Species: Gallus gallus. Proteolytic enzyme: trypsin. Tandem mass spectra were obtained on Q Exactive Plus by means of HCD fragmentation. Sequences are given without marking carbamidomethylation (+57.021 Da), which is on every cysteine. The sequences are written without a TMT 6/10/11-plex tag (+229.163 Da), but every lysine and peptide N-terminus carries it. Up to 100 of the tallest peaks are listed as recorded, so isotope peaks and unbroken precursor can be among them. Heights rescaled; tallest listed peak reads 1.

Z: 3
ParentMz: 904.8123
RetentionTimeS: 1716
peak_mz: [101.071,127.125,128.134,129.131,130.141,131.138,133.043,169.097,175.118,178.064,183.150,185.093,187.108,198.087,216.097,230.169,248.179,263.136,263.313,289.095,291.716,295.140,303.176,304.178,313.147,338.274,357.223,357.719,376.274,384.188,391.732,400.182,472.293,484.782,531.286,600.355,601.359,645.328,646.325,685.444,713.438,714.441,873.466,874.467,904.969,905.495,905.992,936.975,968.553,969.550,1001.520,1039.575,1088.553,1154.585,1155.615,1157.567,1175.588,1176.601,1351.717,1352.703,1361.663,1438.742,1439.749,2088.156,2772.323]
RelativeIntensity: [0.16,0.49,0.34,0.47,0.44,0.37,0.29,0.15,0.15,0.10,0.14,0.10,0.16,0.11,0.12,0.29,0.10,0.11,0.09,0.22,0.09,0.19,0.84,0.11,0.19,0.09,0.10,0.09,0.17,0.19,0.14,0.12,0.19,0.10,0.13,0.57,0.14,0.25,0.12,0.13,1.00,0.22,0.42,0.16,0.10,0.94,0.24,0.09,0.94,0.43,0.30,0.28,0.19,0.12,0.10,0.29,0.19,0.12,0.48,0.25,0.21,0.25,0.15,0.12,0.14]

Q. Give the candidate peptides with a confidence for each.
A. IEQICQSSVSPSQAPLLNLDQR
P(correct): 99%

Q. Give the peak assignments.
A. 175.118 = y1, 303.176 = y2, 531.286 = y4, 645.328 = y5, 968.553 = y8, 484.782 = y8++, 1039.575 = y9, 1351.717 = y12, 1438.742 = y13, 472.293 = b2, 600.355 = b3, 713.438 = b4, 873.466 = b5, 1001.520 = b6, 1088.553 = b7, 1175.588 = b8, 1361.663 = b10, 1157.567 = b8-H2O, 685.444 = a4, 169.097 = AP internal, 185.093 = SP internal, 187.108 = SV internal, 198.087 = QS-H2O internal, 216.097 = QS internal, 289.095 = CQ internal, 295.140 = PSQ-H2O internal, 313.147 = PSQ internal, 384.188 = PSQA internal, 400.182 = SPSQ internal, 101.071 = imm. Q, 133.043 = imm. C(cam), 230.169 = tag ion, 127.125 = reporter, 128.134 = reporter, 129.131 = reporter, 130.141 = reporter, 131.138 = reporter, 304.178 = y2 13C, 601.359 = b3 13C, 714.441 = b4 13C, 874.467 = b5 13C, 969.550 = y8 13C, 1176.601 = b8 13C, 1439.749 = y13 13C

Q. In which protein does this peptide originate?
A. Fanconi anemia protein FancA (FANCA, B3Y9I3), residues 101 to 122.

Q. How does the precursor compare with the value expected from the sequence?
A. Calculation gives m/z 904.8111, hence an error of +1.3 ppm.

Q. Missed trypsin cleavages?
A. Zero missed sites.